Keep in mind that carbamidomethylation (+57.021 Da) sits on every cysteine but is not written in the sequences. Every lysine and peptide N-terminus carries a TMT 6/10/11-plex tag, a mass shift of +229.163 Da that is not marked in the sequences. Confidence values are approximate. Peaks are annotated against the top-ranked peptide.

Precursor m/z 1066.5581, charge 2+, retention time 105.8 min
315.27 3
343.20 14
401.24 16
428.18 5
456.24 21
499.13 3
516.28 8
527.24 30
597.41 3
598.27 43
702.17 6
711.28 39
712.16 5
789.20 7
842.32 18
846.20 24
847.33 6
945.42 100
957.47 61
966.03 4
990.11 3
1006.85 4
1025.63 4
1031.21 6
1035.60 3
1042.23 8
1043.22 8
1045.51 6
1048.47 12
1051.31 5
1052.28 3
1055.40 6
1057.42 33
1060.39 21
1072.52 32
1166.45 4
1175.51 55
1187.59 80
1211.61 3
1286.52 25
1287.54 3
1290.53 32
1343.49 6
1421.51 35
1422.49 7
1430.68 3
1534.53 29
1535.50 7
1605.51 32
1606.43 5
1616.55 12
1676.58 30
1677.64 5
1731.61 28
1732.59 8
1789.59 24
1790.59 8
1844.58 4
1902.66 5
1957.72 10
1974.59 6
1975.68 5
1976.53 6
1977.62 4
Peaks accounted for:
  401.24 y3 +LLR
  516.28 y4 +D
  702.17 y6 +GE
  789.20 y7 +S
  846.20 y8 +G
  945.42 y9 +V
  1060.39 y10 +D
  1175.51 y11 +D
  1290.53 y12 +D
  1421.51 y13 +M
  1534.53 y14 +L
  1605.51 y15 +A
  1676.58 y16 +A
  1789.59 y17 +L
  343.20 b1 +L
  456.24 b2 +L
  527.24 b3 +A
  598.27 b4 +A
  711.28 b5 +L
  842.32 b6 +M
  957.47 b7 +D
  1072.52 b8 +D
  1187.59 b9 +D
  1286.52 b10 +V
  1343.49 b11 +G
  1430.68 b12 +S
  1616.55 b14 +GE
  1731.61 b15 +D
  1844.58 b16 +L
  1957.72 b17 +L
  1043.22 y10-NH3
  1055.40 b8-NH3
  315.27 a1
  428.18 a2
  1057.42 parent-H2O++
  712.16 b5 M+1
  847.33 y8 M+1
  1287.54 b10 M+1
  1422.49 y13 M+1
  1535.50 y14 M+1
  1606.43 y15 M+1
  1677.64 y16 M+1
  1732.59 b15 M+1
  1790.59 y17 M+1
Best match: LLAALMDDDVGSGEDLLR - almost certain
Mods: only the fixed ones
Formula: C88[13C]4H155N22[15N]O32S
Calculated mass: 2131.1034 Da
Cleavages seen: 16 of 17
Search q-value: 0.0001
Protein match: Talin-2 (Tln2, Q71LX4)
Species: Mus musculus
Precursor neutral mass: 2131.102 Da
Residues whose order the peaks leave open: G13-E14

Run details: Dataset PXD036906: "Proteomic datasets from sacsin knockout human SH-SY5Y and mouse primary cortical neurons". Sample: Mus musculus. Digestion protease: trypsin. The fragmentation method was CID. Low-resolution MS/MS; allow 0.5 m/z on fragment masses.